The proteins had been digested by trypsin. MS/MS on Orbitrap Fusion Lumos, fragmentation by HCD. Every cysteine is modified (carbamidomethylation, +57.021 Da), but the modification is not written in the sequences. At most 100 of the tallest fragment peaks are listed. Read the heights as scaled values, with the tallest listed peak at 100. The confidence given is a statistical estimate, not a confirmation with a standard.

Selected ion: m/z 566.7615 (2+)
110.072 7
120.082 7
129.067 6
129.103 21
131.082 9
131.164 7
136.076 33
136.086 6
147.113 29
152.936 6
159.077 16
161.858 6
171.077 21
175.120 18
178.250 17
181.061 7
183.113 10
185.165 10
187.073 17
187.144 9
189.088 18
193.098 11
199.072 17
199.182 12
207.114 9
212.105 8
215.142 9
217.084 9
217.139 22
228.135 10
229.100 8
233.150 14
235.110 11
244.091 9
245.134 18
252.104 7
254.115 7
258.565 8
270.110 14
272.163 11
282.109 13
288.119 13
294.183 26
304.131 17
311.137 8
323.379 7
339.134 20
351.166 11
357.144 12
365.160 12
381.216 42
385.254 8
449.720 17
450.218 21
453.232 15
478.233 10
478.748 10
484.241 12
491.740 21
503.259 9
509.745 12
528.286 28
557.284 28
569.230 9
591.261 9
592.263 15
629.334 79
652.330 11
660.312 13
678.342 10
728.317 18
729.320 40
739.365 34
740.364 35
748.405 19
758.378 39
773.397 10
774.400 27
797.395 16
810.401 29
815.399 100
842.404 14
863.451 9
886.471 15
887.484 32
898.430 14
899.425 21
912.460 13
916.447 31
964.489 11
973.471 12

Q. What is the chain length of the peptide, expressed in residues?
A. It contains 10 residues.

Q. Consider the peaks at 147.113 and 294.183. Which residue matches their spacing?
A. The step is 147.070; phenylalanine (F) has residue mass 147.068 and matches it.

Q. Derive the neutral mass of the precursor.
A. Taking the proton mass 1.00728 off the m/z and then multiplying by 2 gives 1131.508 Da.

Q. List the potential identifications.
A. ESTGETFSFK
Confidence: 0.99
Other possibilities: n/a

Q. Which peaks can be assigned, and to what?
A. 120.082 is immonium F | 129.103 is y1-H2O | 147.113 is y1 | 189.088 is a2 | 199.072 is b2-H2O | 217.084 is b2 | 270.110 is int. TGE-H2O | 288.119 is int. TGE | 294.183 is y2 | 357.144 is b4-H2O | 381.216 is y3 | 449.720 is y8-H2O++ | 450.218 is y8-NH3++ | 528.286 is y4 | 629.334 is y5 | 740.364 is y6-H2O | 758.378 is y6 | 797.395 is y7-H2O | 815.399 is y7 | 898.430 is y8-H2O | 899.425 is y8-NH3 | 916.447 is y8

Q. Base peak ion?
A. m/z 815.399 is labelled y7, which refers to the last 7 residues (GETFSFK), charge 1+.

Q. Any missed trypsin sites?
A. No missed cleavages.